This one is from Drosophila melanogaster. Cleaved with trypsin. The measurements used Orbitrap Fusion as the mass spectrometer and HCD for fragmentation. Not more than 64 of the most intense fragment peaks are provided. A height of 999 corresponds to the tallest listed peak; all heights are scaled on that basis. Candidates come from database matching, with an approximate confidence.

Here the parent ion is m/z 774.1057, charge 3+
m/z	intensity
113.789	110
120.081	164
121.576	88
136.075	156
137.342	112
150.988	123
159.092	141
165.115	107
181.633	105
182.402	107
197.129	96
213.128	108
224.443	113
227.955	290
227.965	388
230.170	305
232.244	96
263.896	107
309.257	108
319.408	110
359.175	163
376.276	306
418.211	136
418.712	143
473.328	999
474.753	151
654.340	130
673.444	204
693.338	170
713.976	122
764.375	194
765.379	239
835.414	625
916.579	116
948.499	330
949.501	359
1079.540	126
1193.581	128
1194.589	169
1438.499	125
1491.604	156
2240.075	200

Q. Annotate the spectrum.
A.
y1 376.276
y2 473.328
y4 673.444
b4 693.338
b5 764.375
b6 835.414
b7 948.499
b8 1079.540
b9 1193.581
int(IMN) 359.175
Y immonium 136.075
intact tag 230.170
b7 iso1 949.501
b9 iso1 1194.589

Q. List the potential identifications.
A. [+229.1629]-QYGDAAIMNIVLESLPK[+229.1629]
Confidence: 0.99
Other contenders: none in contention

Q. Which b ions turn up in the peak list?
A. b4, b5, b6, b7, b8 and b9.

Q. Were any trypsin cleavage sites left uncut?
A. No, none.

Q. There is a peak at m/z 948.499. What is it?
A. At m/z 948.499 the ion is b7, which denotes the first 7 residues (QYGDAAI), charge 1+.

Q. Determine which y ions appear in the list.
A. y1, y2 and y4.